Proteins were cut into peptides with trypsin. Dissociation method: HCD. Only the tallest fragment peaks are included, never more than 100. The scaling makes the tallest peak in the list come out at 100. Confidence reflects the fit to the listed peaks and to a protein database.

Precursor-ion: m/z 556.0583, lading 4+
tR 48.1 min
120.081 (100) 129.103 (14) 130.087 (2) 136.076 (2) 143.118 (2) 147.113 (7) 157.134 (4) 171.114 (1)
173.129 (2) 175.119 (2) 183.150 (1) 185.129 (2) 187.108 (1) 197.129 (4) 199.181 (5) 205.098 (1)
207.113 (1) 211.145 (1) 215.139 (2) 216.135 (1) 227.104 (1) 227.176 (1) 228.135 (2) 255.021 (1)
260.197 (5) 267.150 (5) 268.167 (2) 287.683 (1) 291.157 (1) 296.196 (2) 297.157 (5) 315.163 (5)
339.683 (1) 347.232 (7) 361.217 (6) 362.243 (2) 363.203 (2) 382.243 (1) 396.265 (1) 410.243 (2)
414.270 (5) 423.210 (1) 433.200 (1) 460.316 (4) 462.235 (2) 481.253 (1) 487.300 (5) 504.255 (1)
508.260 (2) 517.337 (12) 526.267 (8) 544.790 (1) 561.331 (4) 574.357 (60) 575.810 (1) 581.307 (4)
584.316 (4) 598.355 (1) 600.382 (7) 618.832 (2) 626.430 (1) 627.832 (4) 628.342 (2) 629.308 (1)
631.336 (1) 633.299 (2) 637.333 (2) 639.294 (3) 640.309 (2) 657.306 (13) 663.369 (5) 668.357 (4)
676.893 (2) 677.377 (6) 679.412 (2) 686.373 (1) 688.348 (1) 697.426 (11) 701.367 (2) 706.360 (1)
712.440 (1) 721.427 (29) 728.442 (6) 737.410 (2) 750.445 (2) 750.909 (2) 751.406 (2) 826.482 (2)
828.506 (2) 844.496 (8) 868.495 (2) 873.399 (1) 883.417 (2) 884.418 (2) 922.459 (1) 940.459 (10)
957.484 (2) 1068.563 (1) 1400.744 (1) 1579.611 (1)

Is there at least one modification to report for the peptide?
No, none to report.

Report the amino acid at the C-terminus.
Lysine, i.e. K.

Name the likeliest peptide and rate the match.
FSKYMPSVKVSVFFGGLSIK (firm)

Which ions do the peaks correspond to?
immonium F (120.081); y1-H2O (129.103); y1-NH3 (130.087); immonium Y (136.076); int. GL-CO (143.118); y1 (147.113); int. GL (171.114); int. SV (187.108); int. FG (205.098); a2 (207.113); int. SK (216.135); int. GGL (228.135); y2 (260.197); y6 2+ (287.683); y3 (347.232); y7 2+ (361.217); b3 (363.203); int. SVKV (414.270); int. KYM (423.210); y4 (460.316); b4-H2O (508.260); y5 (517.337); b4 (526.267); y6 (574.357); b10-NH3 2+ (575.810); b10 2+ (584.316); int. PSVKVS (598.355); b11-H2O 2+ (618.832); b11 2+ (627.832); b5-H2O (639.294); b5 (657.306); b12-H2O 2+ (668.357); y7 (721.427); b13 2+ (750.909); b13 2+ M+1 (751.406); y8 (868.495); b8-H2O (922.459); b8 (940.459); b9 (1068.563)

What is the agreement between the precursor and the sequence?
The calculated m/z is 556.0577, so the error is +1.1 ppm.